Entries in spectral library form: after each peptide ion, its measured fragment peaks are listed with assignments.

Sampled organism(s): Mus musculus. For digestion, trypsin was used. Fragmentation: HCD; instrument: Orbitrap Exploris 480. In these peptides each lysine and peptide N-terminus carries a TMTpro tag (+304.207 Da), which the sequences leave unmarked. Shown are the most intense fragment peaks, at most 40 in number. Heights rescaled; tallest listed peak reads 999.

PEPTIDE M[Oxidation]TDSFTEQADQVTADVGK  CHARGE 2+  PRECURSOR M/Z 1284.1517
138.056 (I=296)
175.120 (I=346)
204.088 (I=209)
230.172 (I=625)
232.178 (I=177)
233.182 (I=290)
305.216 (I=479) [tag ion]
451.322 (I=922) [y1]
508.344 (I=775) [y2]
521.292 (I=239)
552.371 (I=284)
604.330 (I=540) [b3-64]
607.413 (I=669) [y3]
636.320 (I=999)
648.354 (I=164)
653.419 (I=307)
668.328 (I=256) [b3]
722.441 (I=374) [y4]
793.478 (I=277) [y5]
806.428 (I=172)
838.430 (I=155) [b5-64]
883.510 (I=170)
894.526 (I=532) [y6]
935.469 (I=229)
993.594 (I=201) [y7]
1068.523 (I=224) [b7-64]
1121.655 (I=212) [y8]
1197.582 (I=167)
1212.644 (I=157)
1220.655 (I=205)
1243.645 (I=156)
1252.657 (I=510)
1267.625 (I=171) [b9-64]
1268.100 (I=425)
1308.727 (I=170)
1382.647 (I=214) [b10-64]
1383.652 (I=280) [b10-64 isotope]
1447.655 (I=157)
1511.705 (I=205)
1933.975 (I=238)
Confidence: 0.99

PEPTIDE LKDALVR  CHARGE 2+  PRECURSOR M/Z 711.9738
136.077 (I=124)
175.120 (I=404) [y1]
223.109 (I=58)
230.172 (I=147)
233.182 (I=62)
257.163 (I=46) [y2-17]
305.216 (I=103) [tag ion]
367.269 (I=167)
418.301 (I=70) [b1]
451.323 (I=125)
458.311 (I=780) [y4]
483.321 (I=56)
522.361 (I=44)
573.339 (I=61) [y5]
575.381 (I=50) [b5(2+)]
624.917 (I=50) [b6(2+)]
679.392 (I=99)
681.957 (I=55)
703.460 (I=152) [precursor-17(2+)]
965.634 (I=213) [b3]
1005.643 (I=47) [y6]
1149.757 (I=76) [b5]
1190.766 (I=73)
1193.773 (I=112)
1243.786 (I=43)
1244.776 (I=154)
1248.784 (I=92)
1249.786 (I=107)
1250.794 (I=144)
1260.809 (I=248)
1261.802 (I=936)
1262.802 (I=999)
1265.811 (I=612)
1266.815 (I=728)
1267.819 (I=982)
1289.795 (I=52)
1291.800 (I=62)
1293.807 (I=48)
1294.812 (I=66)
1296.818 (I=72)
Confidence: 0.98